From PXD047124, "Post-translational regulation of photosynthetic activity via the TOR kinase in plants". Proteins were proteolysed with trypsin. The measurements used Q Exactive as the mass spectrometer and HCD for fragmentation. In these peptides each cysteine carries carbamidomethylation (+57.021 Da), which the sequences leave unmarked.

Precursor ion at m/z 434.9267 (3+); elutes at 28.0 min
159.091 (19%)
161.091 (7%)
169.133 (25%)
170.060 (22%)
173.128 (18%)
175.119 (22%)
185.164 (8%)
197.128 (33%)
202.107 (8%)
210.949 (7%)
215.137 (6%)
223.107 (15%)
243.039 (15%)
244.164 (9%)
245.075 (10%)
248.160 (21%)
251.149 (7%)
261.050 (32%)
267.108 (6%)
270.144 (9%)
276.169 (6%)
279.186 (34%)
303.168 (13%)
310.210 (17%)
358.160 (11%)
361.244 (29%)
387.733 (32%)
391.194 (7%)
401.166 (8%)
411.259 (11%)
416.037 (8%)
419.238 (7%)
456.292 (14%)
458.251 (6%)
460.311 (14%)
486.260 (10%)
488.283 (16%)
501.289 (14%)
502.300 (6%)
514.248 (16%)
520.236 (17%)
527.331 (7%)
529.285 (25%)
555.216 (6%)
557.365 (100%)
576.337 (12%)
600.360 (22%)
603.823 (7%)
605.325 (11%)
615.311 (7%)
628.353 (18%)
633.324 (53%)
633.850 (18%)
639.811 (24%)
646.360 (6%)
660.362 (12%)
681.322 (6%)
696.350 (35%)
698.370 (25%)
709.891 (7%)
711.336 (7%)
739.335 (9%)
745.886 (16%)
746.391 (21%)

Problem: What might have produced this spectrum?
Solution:
1. FKDEIIPVLTK | confident

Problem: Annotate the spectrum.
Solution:
| m/z | ion |
|---|---|
| 248.160 | y(2) |
| 276.169 | b(2) |
| 279.186 | y(5) 2+ |
| 310.210 | IPV internal |
| 358.160 | DEI internal |
| 361.244 | y(3) |
| 391.194 | b(3) |
| 411.259 | PVLT internal |
| 460.311 | y(4) |
| 520.236 | b(4) |
| 557.365 | y(5) |
| 605.325 | a(5) |
| 615.311 | b(5)-H2O |
| 633.324 | b(5) |

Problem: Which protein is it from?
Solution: acetyl-CoA C-acyltransferase (LOC104242888, A0A1U7YAL7, Nicotiana sylvestris), residues 258 to 268; number of other genes with the same peptide: 1.

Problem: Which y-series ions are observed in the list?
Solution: y2, y3, y4 and y5.

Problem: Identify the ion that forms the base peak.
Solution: At m/z 557.365: y(5), corresponding to the last 5 residues (PVLTK), charge 1+.